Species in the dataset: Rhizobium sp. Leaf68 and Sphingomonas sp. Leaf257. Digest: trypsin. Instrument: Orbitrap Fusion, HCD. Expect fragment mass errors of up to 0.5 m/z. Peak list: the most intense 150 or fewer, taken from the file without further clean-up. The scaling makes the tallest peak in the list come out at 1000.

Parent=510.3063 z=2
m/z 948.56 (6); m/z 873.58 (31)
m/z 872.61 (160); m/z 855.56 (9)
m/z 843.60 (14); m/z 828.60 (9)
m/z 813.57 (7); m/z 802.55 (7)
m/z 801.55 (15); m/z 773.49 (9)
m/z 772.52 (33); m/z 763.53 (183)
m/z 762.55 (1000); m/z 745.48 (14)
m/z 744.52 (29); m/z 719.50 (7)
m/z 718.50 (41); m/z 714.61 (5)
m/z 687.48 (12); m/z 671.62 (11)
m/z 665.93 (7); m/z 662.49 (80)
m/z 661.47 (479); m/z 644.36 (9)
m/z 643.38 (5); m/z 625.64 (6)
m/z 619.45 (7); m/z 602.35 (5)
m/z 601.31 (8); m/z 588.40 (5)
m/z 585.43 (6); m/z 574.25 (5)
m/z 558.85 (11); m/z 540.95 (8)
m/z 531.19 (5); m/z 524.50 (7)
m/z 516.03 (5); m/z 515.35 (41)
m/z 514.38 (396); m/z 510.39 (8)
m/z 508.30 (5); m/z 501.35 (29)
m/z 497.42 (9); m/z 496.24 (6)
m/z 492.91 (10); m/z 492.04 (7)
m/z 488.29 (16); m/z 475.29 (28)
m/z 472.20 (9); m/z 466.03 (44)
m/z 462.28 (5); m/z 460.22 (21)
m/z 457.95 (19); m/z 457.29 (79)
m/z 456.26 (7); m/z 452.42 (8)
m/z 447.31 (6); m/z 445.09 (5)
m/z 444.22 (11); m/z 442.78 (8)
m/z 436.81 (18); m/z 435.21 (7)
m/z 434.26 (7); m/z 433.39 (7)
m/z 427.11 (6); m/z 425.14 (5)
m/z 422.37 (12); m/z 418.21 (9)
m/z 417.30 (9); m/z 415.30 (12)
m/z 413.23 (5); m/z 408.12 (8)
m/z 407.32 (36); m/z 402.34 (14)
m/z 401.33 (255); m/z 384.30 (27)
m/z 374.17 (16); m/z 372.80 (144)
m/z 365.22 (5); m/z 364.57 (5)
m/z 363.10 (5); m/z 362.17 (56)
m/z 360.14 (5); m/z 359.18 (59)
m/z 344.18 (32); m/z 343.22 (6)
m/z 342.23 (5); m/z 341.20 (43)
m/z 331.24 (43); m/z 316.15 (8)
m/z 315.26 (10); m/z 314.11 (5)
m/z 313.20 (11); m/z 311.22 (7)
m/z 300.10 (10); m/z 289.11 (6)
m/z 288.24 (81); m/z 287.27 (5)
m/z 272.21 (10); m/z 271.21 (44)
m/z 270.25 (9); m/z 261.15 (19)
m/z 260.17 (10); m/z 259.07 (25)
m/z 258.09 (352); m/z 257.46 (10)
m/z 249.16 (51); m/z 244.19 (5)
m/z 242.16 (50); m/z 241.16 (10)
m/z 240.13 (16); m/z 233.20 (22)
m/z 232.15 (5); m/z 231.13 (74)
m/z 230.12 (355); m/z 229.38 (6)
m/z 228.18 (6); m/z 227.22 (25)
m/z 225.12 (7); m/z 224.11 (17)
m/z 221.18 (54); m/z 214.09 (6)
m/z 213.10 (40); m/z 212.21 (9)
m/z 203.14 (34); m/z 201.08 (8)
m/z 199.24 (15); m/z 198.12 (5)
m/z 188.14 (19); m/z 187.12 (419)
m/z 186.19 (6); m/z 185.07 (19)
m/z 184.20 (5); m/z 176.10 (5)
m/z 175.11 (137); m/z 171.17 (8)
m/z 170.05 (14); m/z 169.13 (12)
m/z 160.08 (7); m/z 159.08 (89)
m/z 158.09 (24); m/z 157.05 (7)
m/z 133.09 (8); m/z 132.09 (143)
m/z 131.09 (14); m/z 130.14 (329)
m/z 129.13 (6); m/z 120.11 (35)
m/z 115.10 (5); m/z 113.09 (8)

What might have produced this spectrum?
1. AWTFIILR, 99%

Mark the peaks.
120.11 Imm-F | 158.09 y1-NH3 | 159.08 Imm-W | 175.11 y1 | 230.12 a2 | 258.09 b2 | 271.21 y2-NH3 | 288.24 y2 | 341.20 b3-H2O | 359.18 b3 | 360.14 b3 isotope | 372.80 y6-H2O++ | 384.30 y3-NH3 | 401.33 y3 | 402.34 y3 isotope | 501.35 precursor-H2O++ | 514.38 y4 | 515.35 y4 isotope | 661.47 y5 | 662.49 y5 isotope | 744.52 y6-H2O | 745.48 y6-H2O isotope | 762.55 y6 | 763.53 y6 isotope

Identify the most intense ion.
That's y6 at m/z 762.55, in other words the last 6 residues (TFIILR), charge 1+.

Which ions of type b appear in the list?
b2 and b3.

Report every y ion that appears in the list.
y1, y2, y3, y4, y5 and y6.